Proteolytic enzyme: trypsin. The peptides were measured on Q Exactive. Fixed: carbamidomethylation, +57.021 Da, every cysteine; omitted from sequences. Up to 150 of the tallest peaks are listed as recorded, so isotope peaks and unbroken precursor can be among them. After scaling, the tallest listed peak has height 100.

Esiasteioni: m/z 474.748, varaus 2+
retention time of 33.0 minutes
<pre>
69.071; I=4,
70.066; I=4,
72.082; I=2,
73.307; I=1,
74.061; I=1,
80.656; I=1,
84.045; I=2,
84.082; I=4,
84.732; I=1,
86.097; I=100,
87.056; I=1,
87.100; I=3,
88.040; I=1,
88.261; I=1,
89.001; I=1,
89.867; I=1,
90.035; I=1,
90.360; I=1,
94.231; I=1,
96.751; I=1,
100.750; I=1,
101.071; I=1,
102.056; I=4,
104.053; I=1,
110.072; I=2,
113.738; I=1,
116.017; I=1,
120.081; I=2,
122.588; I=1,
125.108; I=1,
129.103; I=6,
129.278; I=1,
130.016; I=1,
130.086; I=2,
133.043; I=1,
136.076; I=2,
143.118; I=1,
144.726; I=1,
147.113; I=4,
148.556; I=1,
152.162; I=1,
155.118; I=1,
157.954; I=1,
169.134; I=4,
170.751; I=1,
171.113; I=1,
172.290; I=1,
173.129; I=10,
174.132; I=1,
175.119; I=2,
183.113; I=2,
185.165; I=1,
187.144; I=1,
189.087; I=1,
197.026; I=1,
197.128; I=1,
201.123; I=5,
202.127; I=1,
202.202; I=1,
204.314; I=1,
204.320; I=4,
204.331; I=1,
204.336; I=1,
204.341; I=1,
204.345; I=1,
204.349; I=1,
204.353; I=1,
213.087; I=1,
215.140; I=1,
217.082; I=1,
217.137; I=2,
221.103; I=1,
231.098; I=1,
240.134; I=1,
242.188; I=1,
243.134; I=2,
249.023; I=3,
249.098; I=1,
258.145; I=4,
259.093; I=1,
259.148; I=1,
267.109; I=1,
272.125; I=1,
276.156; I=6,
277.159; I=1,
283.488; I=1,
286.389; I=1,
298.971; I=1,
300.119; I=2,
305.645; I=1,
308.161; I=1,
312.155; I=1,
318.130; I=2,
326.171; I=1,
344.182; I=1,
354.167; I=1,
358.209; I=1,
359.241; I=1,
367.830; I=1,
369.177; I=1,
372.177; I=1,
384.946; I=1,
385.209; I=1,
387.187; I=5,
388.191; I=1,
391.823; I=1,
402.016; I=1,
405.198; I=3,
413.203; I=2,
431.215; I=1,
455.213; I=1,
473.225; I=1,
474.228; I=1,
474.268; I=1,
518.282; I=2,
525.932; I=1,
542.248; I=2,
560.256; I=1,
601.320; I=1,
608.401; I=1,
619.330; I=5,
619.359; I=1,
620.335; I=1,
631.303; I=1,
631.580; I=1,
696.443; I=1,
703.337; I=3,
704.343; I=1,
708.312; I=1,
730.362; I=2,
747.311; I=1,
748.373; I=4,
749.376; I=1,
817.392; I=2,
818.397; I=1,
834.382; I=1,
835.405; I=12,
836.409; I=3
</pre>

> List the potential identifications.
ISETLEEK - very strong

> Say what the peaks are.
74.06 [T immonium], 84.05 [E-H2O immonium], 84.08 [K-NH3 immonium], 86.10 [L/I immonium], 87.10 [L/I immonium isotope], 102.06 [E immonium], 129.10 [y1-H2O], 130.09 [y1-NH3], 147.11 [y1], 173.13 [a2], 174.13 [a2 isotope], 183.11 [b2-H2O], 187.14 [TL-CO internal], 189.09 [SE-CO internal], 197.13 [TL-H2O internal], 201.12 [b2], 202.13 [b2 isotope], 213.09 [ET-H2O internal], 215.14 [TL internal], 217.08 [SE internal], 231.10 [ET internal], 243.13 [LE internal], 258.15 [y2-H2O], 259.09 [EE internal], 259.15 [y2-H2O isotope], 276.16 [y2], 277.16 [y2 isotope], 300.12 [SET-H2O internal], 312.16 [b3-H2O], 318.13 [SET internal], 326.17 [ETL-H2O internal], 344.18 [ETL internal], 354.17 [LEE-H2O internal], 372.18 [LEE internal], 387.19 [y3-H2O], 388.19 [y3-H2O isotope], 405.20 [y3], 413.20 [b4-H2O], 431.22 [b4], 473.23 [ETLE internal], 474.23 [ETLE internal isotope], 518.28 [y4], 601.32 [y5-H2O], 619.33 [y5], 620.34 [y5 isotope], 730.36 [y6-H2O], 748.37 [y6], 749.38 [y6 isotope], 817.39 [y7-H2O], 818.40 [y7-H2O isotope], 835.41 [y7], 836.41 [y7 isotope]

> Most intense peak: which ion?
m/z 86.097 represents L/I immonium, namely the immonium ion of leucine or isoleucine.

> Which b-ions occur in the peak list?
b2 and b4.

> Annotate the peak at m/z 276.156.
m/z 276.156: y2, the last 2 residues (EK), charge 1+.